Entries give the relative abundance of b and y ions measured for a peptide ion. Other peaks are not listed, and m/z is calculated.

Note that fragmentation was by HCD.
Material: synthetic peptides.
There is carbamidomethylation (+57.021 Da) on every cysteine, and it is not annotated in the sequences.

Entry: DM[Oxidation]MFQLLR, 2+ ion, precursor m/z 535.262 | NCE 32
175.119 335 y1
263.070 762 b2
288.203 172 y2
394.110 151 b3
401.287 232 y3
529.346 444 y4
541.179 21 b4
676.414 846 y5
807.455 999 y6

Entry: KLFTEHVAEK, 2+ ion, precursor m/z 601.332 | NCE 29
147.113 319 y1
242.186 118 b2
276.155 113 y2
347.193 143 y3
378.706 34 b6++
389.255 47 b3
446.261 94 y4
463.758 49 b8++
480.743 80 y8++
528.280 161 b9++
537.285 113 y9++
583.320 204 y5
619.345 51 b5
712.362 69 y6
756.404 97 b6
813.410 335 y7
855.472 145 b7
926.509 159 b8
960.479 999 y8
1055.552 239 b9
1073.563 496 y9

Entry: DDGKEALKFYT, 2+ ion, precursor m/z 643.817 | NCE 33
120.066 369 y1
231.061 515 b2
288.083 127 b3
416.178 211 b4
429.222 43 b8++
430.197 161 y3
436.232 144 y7++
500.279 165 y8++
502.756 707 b9++
528.790 468 y9++
545.220 591 b5
558.292 535 y4
584.288 600 b10++
586.303 248 y10++
616.257 660 b6
671.376 228 y5
729.341 999 b7
742.413 283 y6
857.436 457 b8
871.456 386 y7
999.551 23 y8
1004.505 438 b9
1056.572 63 y9
1167.568 50 b10